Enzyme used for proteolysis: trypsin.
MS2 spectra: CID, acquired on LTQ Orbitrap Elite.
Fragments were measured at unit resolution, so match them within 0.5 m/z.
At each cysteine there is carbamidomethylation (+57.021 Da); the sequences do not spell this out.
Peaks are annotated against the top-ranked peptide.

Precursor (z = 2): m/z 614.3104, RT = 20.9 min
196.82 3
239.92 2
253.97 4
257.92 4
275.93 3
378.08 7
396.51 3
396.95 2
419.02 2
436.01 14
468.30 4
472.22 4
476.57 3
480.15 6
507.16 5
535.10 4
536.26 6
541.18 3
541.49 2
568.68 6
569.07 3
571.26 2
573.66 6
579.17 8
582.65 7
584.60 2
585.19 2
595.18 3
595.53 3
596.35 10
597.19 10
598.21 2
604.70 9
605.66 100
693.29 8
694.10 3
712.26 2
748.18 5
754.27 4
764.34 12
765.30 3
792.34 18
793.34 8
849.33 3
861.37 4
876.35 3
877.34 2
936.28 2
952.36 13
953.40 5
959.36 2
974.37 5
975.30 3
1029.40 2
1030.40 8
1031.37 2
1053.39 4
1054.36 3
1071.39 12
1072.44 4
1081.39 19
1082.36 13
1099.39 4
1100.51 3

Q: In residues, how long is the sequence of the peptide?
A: 10 residues in total.

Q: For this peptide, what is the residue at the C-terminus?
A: Lysine, symbol K.

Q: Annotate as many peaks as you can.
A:
436.01 y3
535.10 y4
748.18 y6
974.37 y8
1071.39 y9
253.97 b2
480.15 b4
579.17 b5
693.29 b6
792.34 b7
952.36 b8
1081.39 b9
419.02 y3-NH3
764.34 a7
605.66 precursor-H2O++
694.10 b6 iso1
793.34 b7 iso1
953.40 b8 iso1
975.30 y8 iso1
1072.44 y9 iso1
1082.36 b9 iso1

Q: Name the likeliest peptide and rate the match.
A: RPPEVNVCEK (very strong)

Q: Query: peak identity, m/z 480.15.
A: m/z 480.15 = b4; the first 4 residues (RPPE), charge 1+.

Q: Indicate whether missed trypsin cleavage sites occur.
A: Zero missed sites.

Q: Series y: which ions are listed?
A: y3, y4, y6, y8 and y9.